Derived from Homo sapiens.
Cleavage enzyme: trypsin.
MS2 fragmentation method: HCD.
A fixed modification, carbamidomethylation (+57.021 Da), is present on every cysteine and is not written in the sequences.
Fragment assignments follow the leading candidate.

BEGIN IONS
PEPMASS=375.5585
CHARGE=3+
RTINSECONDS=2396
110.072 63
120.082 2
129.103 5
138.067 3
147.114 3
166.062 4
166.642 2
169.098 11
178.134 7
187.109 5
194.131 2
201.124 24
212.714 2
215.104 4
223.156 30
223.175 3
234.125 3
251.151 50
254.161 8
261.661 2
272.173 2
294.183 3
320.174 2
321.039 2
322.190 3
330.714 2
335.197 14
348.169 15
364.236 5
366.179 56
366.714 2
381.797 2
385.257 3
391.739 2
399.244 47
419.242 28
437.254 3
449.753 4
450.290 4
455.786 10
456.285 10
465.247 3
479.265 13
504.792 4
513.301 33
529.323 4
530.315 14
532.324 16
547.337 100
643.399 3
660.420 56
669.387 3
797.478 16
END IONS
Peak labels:
- 547.337: y_4
- 110.072: Imm-H
- 366.179: DLH internal
- 660.420: y_5
- 251.151: LH internal
- 399.244: y_6++
- 513.301: y_8++
- 223.156: LH-CO internal
- 797.478: y_6
- 530.315: y_4-NH3
- 479.265: DLHL internal
- 456.285: y_7++ isotope
- 455.786: y_7++
- 254.161: PR internal
- 129.103: y_1-H2O
- 187.109: a_2
- 364.236: LHL internal
- 529.323: y_4-H2O
- 215.104: b_2
- 504.792: y_8-NH3++
- 294.183: y_2
- 643.399: y_5-NH3
- 147.114: y_1
- 465.247: b_4
- 437.254: a_4
- 330.714: y_5++
- 120.082: Imm-F
Assignment: VDLHLPRFK
Estimated confidence: 99%
Modified residues: none; Monoisotopic mass: 1123.6502 Da; Measured neutral mass: 1123.654 Da; Residues the ladder does not order: P6-R7